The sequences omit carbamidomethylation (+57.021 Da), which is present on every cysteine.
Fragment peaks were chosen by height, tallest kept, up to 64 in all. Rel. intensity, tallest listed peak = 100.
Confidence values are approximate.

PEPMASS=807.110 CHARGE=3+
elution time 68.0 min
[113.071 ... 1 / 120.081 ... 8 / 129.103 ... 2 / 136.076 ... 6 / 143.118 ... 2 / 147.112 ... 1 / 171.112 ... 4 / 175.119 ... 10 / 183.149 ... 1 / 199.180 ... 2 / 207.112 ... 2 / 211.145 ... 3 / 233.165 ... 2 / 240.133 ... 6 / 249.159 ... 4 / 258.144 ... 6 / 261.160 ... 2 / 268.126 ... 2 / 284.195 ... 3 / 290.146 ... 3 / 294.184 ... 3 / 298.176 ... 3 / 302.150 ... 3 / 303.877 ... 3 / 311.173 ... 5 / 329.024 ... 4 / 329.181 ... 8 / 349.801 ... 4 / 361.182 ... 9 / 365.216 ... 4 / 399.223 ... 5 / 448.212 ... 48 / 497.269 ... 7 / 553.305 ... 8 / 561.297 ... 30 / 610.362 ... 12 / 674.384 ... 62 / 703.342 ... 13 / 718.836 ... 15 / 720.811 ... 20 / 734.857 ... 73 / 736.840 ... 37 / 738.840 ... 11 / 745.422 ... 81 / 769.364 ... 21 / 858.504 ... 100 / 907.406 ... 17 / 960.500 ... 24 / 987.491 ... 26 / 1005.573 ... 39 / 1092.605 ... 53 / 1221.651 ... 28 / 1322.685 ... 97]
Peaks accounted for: y8 858.504 | y12 1322.685 | y7 745.422 | y6 674.384 | y10 1092.605 | y4 448.212 | y9 1005.573 | y5 561.297 | y11 1221.651 | b7-H2O 610.362 | y1 175.119 | y3 361.182 | immonium F 120.081 | y6-NH3++ 329.181 | b3 258.144 | b3-H2O 240.133 | int(SPIT) 399.223 | b2 171.112 | int(VAL) 284.195 | int(LSP) 298.176 | y2 290.146 | int(PI) 211.145 | int(FL) 261.160 | int(FL-CO) 233.165 | a2 143.118 | int(PI-CO) 183.149
Suggested sequence: VASVALSPITSATESFLAILSADR - 0.95
PTMs: none | Calculated monoisotopic mass: 2418.3006 Da | Bonds covered: 14 of 23 | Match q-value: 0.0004 | Measured neutral mass: 2418.308 Da | Order taken from the database: V1-A2, V4-A12

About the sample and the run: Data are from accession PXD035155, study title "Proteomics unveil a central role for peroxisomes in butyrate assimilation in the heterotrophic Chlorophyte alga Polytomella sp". The specimen is from Polytomella sp. SAG 198.80. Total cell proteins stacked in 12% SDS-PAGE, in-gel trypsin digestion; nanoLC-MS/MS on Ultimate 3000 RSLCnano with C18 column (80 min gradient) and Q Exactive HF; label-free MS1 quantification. Sample conditions: strain: SAG 198.80; material: cells; medium: HAP medium with acetate (1 gC/L); time: exponential growth phase. Peptides were generated by digestion with trypsin. The spectra were recorded on Q Exactive HF.